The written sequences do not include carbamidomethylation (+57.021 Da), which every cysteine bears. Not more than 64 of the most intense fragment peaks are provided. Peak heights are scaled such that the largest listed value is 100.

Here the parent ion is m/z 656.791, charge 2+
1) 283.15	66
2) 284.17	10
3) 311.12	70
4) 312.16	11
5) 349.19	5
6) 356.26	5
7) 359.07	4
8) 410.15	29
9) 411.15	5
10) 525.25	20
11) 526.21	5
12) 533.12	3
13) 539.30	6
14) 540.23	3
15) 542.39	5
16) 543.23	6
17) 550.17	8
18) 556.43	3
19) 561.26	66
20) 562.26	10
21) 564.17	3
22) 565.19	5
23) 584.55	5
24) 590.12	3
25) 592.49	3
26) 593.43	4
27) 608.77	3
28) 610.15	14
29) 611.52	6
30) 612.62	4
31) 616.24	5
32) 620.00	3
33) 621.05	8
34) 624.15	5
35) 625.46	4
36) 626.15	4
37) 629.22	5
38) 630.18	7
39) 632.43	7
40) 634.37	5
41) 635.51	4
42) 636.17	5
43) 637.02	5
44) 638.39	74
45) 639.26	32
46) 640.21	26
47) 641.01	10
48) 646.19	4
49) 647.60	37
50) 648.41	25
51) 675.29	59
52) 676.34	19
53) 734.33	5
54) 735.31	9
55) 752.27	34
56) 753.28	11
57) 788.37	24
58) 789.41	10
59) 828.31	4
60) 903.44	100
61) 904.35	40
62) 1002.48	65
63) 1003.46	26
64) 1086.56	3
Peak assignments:
- y3, 349.19
- y5, 561.26
- y6, 675.29
- y7, 788.37
- y8, 903.44
- y9, 1002.48
- b2, 311.12
- b3, 410.15
- b4, 525.25
- b5, 638.39
- b6, 752.27
- y5-H2O, 543.23
- b6-H2O, 734.33
- b6-NH3, 735.31
- a2, 283.15
- precursor-H2O^2, 647.60
- b3 M+1, 411.15
- b4 M+1, 526.21
- y5 M+1, 562.26
- b5 M+1, 639.26
- y6 M+1, 676.34
- b6 M+1, 753.28
- y7 M+1, 789.41
- y8 M+1, 904.35
- y9 M+1, 1003.46
Peptide call: M(diox)FVDLNPDSDK
Estimated probability: 0.90
Alternative assignments: -
Modified residues: dioxidation on M1 | Formula: C55H85N13O22S | Cleavages seen: 6 of 10 | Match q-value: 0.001 | Observed mass: 1311.567 Da

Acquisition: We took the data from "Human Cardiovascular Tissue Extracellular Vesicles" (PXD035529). The sample: organism: Homo sapiens; material: aortic valve tissue extracellular vesicles. The protein sample was treated with trypsin for digestion. Precursors were fragmented using CID; instrument: Orbitrap Fusion Lumos. MS2 resolution: low (0.5 m/z tolerance).